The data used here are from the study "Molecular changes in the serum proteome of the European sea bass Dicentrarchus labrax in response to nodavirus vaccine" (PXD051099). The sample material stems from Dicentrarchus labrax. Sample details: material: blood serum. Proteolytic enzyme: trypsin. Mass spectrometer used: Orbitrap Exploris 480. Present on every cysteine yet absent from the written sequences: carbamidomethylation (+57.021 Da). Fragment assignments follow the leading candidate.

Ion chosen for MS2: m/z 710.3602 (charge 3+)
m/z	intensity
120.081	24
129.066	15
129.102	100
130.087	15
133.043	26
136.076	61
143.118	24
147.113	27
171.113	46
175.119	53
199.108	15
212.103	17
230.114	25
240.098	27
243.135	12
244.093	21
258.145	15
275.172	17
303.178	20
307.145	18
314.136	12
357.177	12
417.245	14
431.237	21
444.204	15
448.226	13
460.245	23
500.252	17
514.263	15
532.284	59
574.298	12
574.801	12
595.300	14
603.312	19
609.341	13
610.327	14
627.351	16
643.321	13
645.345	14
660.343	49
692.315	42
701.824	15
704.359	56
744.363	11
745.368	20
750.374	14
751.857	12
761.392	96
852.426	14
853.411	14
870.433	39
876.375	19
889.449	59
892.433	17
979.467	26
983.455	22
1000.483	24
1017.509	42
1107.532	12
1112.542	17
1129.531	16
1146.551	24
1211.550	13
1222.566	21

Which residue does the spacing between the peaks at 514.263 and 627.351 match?
Subtraction gives 113.088, which matches the residue mass of leucine or isoleucine (L/I) (113.084).

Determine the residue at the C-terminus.
Arginine, i.e. R.

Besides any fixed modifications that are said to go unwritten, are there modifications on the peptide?
No modifications to list.

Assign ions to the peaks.
143.118 -> a(2), 171.113 -> b(2), 175.119 -> y(1), 212.103 -> int TQ-H2O, 230.114 -> int TQ, 243.135 -> int EL, 244.093 -> int NE, 303.178 -> y(2), 357.177 -> int INE, 431.237 -> y(3), 500.252 -> y(8)-H2O^2, 514.263 -> b(5), 532.284 -> y(4), 609.341 -> b(6)-H2O, 627.351 -> b(6), 643.321 -> y(5)-NH3, 660.343 -> y(5), 704.359 -> precursor-H2O^3, 744.363 -> y(6)-NH3, 761.392 -> y(6), 852.426 -> b(8)-H2O, 853.411 -> b(8)-NH3, 870.433 -> b(8), 889.449 -> y(7), 1000.483 -> y(8)-NH3, 1017.509 -> y(8), 1129.531 -> y(9)-NH3, 1146.551 -> y(9)

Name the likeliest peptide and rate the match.
VATQNINELEQQTQTQQR (0.99)

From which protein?
B30.2/SPRY domain-containing protein (si:ch211-14a17.10, A0A8P4GA14), residues 1269 to 1286.

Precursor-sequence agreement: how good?
Error in ppm: +3.7 (calculated m/z 710.3576).